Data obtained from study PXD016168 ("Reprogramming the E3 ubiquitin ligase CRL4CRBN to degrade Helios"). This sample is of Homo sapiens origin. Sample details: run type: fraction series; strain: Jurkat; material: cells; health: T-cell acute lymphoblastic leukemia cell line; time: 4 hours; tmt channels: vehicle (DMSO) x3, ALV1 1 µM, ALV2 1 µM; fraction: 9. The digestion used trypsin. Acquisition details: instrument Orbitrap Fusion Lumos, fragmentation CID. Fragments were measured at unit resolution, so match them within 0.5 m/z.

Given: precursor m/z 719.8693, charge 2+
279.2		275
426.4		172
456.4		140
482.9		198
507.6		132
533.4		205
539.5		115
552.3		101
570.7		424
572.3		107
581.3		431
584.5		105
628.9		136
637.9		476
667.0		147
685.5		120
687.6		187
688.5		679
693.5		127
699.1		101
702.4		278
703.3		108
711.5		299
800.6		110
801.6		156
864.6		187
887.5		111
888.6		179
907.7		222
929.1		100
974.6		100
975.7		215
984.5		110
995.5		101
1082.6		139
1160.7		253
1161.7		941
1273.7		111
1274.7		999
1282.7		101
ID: [+229.1629]-IIGATDSSGELM[+15.9949], secure, 99%
Mods: a TMT 6/10/11-plex tag on the N-terminus and oxidation on M12
Formula: C57[13C]4H104N13[15N]O23S
Share of listed intensity explained: 15%
Cleavages seen: 8 of 11
Explained peaks: y_2 at 279.2, b_10 at 1160.7, b_2 at 456.4, b_5 at 685.5, b_11 at 1273.7, b_7 at 887.5, b_6 at 800.6, b_4 at 584.5, y_5 at 552.3, b_8 at 974.6